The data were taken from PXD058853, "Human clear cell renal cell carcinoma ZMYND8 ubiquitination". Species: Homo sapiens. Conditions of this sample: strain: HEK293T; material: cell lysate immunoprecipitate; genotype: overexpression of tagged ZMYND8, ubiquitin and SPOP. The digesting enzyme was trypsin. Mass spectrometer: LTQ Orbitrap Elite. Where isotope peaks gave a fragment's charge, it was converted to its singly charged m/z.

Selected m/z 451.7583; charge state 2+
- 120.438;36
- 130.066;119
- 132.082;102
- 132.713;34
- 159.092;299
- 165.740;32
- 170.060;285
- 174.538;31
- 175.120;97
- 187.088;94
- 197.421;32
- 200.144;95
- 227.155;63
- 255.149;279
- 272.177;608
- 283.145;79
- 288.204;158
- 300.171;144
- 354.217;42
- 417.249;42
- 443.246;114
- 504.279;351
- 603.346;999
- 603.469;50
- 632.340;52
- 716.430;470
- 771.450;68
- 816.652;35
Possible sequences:
#1 WLVSELR - 99%
PTMs: none | Molecular formula: C42H67N11O11 | Mass error: -0.1 ppm | Matched intensity: 68% | Cleavages seen: 6 of 6 | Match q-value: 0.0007 | Measured neutral mass: 901.502 Da | Residues whose order the peaks leave open: none
Fragment assignments: {"imm W": 159.09, "y1": 175.12, "a2": 272.18, "y2": 288.20, "b2": 300.17, "y3": 417.25, "parent-NH3 2+": 443.25, "y4": 504.28, "y5": 603.35, "y6": 716.43}